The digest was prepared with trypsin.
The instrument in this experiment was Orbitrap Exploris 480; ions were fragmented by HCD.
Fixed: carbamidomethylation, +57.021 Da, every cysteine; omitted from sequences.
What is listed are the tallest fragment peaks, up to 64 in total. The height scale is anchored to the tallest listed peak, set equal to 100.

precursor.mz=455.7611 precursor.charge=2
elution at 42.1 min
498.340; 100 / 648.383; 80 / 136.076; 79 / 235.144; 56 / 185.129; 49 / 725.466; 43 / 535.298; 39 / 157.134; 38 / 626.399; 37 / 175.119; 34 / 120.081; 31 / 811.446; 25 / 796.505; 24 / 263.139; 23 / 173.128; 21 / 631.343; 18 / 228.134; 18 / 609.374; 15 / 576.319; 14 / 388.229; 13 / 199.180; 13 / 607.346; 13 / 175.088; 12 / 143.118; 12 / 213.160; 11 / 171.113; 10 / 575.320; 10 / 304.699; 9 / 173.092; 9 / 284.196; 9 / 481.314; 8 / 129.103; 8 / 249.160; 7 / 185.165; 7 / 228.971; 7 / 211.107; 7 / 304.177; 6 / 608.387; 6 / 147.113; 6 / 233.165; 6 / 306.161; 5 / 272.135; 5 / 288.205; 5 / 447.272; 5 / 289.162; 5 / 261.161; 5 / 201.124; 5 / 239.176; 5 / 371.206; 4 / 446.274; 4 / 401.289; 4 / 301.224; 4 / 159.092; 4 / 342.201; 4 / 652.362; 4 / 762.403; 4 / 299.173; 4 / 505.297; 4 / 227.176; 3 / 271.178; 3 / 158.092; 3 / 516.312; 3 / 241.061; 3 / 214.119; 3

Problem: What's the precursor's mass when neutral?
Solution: Result 909.508 Da; calc: (m/z − 1.00728) × 2.

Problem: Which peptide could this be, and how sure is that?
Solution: VYLFVNR
Probability correct: 0.99

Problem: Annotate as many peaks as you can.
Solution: 648.383 y5, 136.076 imm Y, 235.144 a2, 535.298 y4, 175.119 y1, 120.081 imm F, 811.446 y6, 263.139 b2, 388.229 y3, 272.135 y2-NH3, 289.162 y2, 371.206 y3-NH3, 158.092 y1-NH3

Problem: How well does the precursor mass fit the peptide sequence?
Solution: Using the theoretical m/z of 455.7609, one obtains an error of +0.4 ppm.

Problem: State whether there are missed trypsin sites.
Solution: No.

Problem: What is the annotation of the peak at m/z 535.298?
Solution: Peak m/z 535.298 -> y4: the last 4 residues (FVNR), charge 1+.